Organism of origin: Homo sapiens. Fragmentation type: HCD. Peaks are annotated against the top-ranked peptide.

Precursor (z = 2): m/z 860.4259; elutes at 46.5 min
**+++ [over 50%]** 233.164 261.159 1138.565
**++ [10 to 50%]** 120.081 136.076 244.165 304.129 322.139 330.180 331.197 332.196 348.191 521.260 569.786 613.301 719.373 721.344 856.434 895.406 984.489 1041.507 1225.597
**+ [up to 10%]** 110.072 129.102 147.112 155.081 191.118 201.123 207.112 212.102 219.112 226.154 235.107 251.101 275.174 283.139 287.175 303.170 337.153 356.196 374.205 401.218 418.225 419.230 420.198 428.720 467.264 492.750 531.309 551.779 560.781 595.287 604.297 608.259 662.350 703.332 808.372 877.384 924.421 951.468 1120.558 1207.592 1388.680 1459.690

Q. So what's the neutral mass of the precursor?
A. 1718.837 Da = 2 × (m/z − 1.00728).

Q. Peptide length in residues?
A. Residue count: 17.

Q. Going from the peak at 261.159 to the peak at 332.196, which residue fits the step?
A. Spacing 71.037 -> alanine (A), residue mass 71.037.

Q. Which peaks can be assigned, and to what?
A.
110.07,imm H
120.08,imm F
129.10,y1-H2O+
136.08,imm Y
147.11,y1+
155.08,PG internal
191.12,FA-CO internal
201.12,LS internal
207.11,AY-CO internal
212.10,PGG internal
219.11,FA internal
226.15,y2-H2O+
233.16,a2+
235.11,AY internal
244.17,y2+
251.10,YS internal
261.16,b2+
283.14,PGGA internal
304.13,AYS-H2O internal
322.14,AYS internal
331.20,y3+
332.20,b3+
418.23,y4+
420.20,PGGAH internal
428.72,y8++
492.75,y10++
521.26,y11++
531.31,y5+
560.78,y12-H2O++
569.79,y12++
604.30,y13-H2O++
613.30,y13++
662.35,y6+
719.37,y7+
721.34,y15-H2O++
856.43,y8+
984.49,y10+
1041.51,y11+
1120.56,y12-H2O+
1138.57,y12+
1207.59,y13-H2O+
1225.60,y13+
1459.69,y15+

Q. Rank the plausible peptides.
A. LFAYSPGGAHGMLSSPK
Chance of being right: 99%

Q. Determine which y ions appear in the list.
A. y1, y2, y3, y4, y5, y6, y7, y8, y10, y11, y12, y13 and y15.

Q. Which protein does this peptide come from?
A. AT-rich interactive domain-containing protein 3A (ARID3A, Q99856), residues 358 to 374.